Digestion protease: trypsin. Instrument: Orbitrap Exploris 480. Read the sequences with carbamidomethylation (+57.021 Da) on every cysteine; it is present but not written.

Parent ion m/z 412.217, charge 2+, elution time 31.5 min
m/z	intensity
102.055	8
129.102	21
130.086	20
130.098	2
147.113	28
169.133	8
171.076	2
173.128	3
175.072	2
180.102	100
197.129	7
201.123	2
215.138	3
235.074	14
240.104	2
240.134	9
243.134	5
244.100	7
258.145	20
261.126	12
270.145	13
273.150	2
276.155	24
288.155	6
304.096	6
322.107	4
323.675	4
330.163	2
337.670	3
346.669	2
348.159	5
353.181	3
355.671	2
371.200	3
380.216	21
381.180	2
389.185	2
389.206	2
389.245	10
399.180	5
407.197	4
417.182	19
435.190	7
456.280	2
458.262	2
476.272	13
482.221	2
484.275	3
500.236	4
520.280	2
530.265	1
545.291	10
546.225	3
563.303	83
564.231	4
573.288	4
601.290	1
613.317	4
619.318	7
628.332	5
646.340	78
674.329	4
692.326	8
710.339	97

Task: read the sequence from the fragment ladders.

With a charge of 2+, the precursor at m/z 412.217 amounts to 822.419 Da as a neutral molecule.

y series, reading in from the C-terminus, initial value water plus a proton (19.018):
y1 147.113: +128.095 = K
y2 276.155: +129.042 = E
y4 476.272: +200.117 = a gap, perhaps L/I + S, or T + V
y5 563.303: +87.031 = S
y6 710.339: +147.036 = M(+15.99)
Remainder from the last y ion to MH+: 113.09 = L/I

b series (read from the N-terminus; start 1.007, a proton):
b2 261.126: +260.119 = a gap, perhaps L/I + M(+15.99), or P + Y
b3 348.159: +87.033 = S
b4 435.190: +87.031 = S
Last b ion to whole peptide (MH+, less water): 370.23 = a gap, not read here

b 435.190 plus y 276.155 differs from the neutral mass plus two protons by 113.09 = L/I

Match: IM[Oxidation]SSIEK, calculated mass 822.416 Da. The steps do not tell L from I, so the letters chosen there are not shown by the ladders.

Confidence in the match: firm
Ion assignments:
147.113,y1
276.155,y2
476.272,y4
563.303,y5
710.339,y6
355.671,y6++
261.126,b2
348.159,b3
435.190,b4
129.102,y1-H2O
130.086,y1-NH3
258.145,y2-H2O
458.262,y4-H2O
545.291,y5-H2O
273.150,y5-H2O++
646.340,y6-CH4SO
692.326,y6-H2O
323.675,y6-CH4SO++
346.669,y6-H2O++
197.129,b2-CH4SO
417.182,b4-H2O
484.275,b5-CH4SO
530.265,b5-H2O
613.317,b6-CH4SO
407.197,a4
380.216,precursor-CH4SO++
173.128,internal SI-CO
175.072,internal SS
201.123,internal SI
215.138,internal IE-CO
235.074,internal M[Oxidation]S
243.134,internal IE
270.145,internal SSI-H2O
288.155,internal SSI
304.096,internal M[Oxidation]SS-H2O
322.107,internal M[Oxidation]SS
330.163,internal SIE
102.055,immonium E